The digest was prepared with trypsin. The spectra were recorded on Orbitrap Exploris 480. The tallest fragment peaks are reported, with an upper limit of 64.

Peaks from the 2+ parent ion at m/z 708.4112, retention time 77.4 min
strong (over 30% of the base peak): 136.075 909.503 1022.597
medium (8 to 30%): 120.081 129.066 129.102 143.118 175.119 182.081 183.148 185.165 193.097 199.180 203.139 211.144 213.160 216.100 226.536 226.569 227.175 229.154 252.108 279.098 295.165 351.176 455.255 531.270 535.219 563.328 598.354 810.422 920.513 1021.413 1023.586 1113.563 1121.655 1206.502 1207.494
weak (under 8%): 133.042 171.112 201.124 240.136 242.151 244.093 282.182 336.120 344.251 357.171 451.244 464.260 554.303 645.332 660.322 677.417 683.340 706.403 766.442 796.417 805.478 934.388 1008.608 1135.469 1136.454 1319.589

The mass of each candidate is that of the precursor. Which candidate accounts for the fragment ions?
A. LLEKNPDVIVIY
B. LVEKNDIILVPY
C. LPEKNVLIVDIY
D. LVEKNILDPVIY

Answer: A (LLEKNPDVIVIY). Number of matched b and y ions: 7 for A, 2 for B, 4 for C and 5 for D.

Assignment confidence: near certain
What each peak is:
  182.08 y1
  295.17 y2
  227.18 b2
  598.35 b5
  909.50 b8
  455.26 b8^2
  1121.66 b10
  199.18 a2
  136.08 Y immonium